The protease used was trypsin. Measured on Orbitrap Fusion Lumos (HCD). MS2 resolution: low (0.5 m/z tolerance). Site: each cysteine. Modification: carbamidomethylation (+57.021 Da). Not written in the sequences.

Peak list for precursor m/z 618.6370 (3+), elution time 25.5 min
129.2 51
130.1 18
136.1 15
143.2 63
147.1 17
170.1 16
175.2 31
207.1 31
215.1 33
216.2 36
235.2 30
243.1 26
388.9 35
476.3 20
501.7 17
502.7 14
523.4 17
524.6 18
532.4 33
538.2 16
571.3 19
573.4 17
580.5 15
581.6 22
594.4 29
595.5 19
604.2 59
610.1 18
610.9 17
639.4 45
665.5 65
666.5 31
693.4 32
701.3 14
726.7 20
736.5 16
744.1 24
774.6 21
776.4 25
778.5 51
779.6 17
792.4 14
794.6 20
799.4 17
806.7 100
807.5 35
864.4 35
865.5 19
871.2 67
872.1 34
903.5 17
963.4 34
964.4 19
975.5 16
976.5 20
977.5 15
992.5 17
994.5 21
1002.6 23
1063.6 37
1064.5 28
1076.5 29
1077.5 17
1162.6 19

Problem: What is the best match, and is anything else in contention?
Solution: LECCRDEILAYQKR (near certain, 99%)

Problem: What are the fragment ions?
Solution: y12^2+ (806.7); y13^2+ (871.2); y5 (665.5); y6 (778.5); y3^2+ (216.2); b7 (963.4); a2 (215.1); y1 (175.2); y5 M+1 (666.5); y4 (594.4); b8 (1076.5); b2 (243.1); b12^2+ (776.4); y11^2+ (726.7); b7 M+1 (964.4); y6 M+1 (779.6); b8 M+1 (1077.5); immonium Y (136.1); b5-18 (701.3)

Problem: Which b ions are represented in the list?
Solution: b2, b7, b8 and b12.

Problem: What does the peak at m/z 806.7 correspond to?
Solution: That's y12^2+ at m/z 806.7, in other words the last 12 residues (CCRDEILAYQKR), charge 2+.

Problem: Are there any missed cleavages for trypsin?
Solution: Yes, 2: after R5 and K13.

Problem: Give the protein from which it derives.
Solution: Uncharacterized protein (A0A913WWE5), residues 2594 to 2607.